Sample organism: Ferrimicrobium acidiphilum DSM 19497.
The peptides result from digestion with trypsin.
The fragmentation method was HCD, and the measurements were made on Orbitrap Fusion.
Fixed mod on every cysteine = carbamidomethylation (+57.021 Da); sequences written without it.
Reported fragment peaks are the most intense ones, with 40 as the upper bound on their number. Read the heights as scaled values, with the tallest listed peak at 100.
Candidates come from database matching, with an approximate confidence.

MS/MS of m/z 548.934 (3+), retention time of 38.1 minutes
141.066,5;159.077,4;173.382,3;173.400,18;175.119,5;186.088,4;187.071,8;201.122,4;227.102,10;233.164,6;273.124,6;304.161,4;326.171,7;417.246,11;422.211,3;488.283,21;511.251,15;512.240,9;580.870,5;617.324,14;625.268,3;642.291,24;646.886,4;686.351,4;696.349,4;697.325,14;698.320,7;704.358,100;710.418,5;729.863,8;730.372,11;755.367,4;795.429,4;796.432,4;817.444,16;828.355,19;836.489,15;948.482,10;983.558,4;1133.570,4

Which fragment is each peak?
704.358 is y6, 642.291 is internal PEVGQM, 488.283 is y4, 828.355 is b8, 817.444 is y7, 511.251 is internal PEVGQ, 697.325 is b7, 617.324 is y5, 417.246 is y3, 227.102 is internal PE, 948.482 is y8, 512.240 is b5, 729.863 is y13(2+), 187.071 is b2, 326.171 is internal PEV, 175.119 is y1, 159.077 is a2, 304.161 is y2, 686.351 is y6-H2O, 1133.570 is y10, 201.122 is internal IS, 186.088 is internal GQ

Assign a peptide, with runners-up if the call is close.
ADPEVGQMISEAIER
Certainty: confident, 99%